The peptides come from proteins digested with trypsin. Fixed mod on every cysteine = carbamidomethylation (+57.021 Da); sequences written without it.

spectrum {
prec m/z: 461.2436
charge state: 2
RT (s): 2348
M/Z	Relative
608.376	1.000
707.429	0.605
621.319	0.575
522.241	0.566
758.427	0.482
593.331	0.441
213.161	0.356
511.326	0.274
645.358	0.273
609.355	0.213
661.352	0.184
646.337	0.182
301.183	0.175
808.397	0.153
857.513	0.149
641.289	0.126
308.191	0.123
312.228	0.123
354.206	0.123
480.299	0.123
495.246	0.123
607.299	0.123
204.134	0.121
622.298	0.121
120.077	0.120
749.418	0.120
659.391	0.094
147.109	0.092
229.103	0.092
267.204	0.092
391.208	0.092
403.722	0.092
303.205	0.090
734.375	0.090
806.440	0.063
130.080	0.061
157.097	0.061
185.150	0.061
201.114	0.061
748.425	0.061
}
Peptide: YLMNVPGK, toss-up
Ion assignments:
  204.134 y2
  301.183 y3
  522.241 b4
  621.319 b5
  758.427 y7